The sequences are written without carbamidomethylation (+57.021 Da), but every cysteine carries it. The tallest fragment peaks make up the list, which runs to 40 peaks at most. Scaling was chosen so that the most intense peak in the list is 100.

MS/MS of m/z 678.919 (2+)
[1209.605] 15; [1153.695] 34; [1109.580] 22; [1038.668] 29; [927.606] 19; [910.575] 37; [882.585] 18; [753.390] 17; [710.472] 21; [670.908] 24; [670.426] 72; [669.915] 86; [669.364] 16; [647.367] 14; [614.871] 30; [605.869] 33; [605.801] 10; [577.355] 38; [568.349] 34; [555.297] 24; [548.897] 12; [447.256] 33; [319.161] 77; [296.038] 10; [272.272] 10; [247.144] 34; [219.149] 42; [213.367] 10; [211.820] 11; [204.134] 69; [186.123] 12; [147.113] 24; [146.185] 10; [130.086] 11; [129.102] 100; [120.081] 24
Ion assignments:
147.113 y1
204.134 y2
319.161 y3
447.256 y4
647.367 y6
710.472 b7
910.575 b9
1038.668 b10
1153.695 b11
577.355 b11 2+
605.869 b12 2+
130.086 y1-NH3
186.123 y2-H2O
568.349 b11-H2O 2+
129.102 a2
882.585 a9
669.915 p-H2O 2+
Assignment: VGRKGVITVKDGK (90%)
Modifications: none; Elemental formula: C59H109N19O17; Calculated mass: 1355.8249 Da; Backbone bonds with an ion: 5 of 12; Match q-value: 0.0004; Residues whose order the peaks leave open: V1-I7, T8-V9

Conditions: Species listed for the study: Homo sapiens and Mus musculus. The enzyme used for digestion was trypsin. Which instrument? Q Exactive.